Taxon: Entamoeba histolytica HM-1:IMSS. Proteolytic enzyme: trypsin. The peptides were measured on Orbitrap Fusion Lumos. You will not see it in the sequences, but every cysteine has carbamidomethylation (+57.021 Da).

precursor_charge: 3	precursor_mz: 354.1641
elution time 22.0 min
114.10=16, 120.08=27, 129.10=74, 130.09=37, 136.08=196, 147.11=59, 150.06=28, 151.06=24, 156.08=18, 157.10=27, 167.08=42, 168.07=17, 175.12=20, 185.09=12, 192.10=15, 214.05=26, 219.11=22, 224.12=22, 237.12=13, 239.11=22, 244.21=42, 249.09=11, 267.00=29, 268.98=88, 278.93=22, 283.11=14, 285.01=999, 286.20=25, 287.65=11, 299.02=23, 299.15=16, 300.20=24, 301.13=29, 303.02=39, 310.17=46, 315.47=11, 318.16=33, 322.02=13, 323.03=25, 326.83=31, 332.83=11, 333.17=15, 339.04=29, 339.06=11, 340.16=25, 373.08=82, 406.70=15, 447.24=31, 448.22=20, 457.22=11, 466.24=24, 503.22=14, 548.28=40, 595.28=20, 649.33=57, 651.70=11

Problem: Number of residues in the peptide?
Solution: The peptide is 8 residues long.

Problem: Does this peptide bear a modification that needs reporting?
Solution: Yes, the following: oxidation on M2.

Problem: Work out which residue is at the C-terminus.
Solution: Lysine [K].

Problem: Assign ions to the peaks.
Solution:
147.11,y(1)
310.17,y(2)
447.24,y(3)
224.12,y(3)^2+
548.28,y(4)
649.33,y(5)
406.70,y(6)^2+
249.09,b(2)
129.10,y(1)-18
130.09,y(1)-17
185.09,b(2)-64
332.83,prec-64^3+
136.08,imm Y

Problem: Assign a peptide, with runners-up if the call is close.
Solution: TM[+15.9949]YTTHYK
ID confidence: confident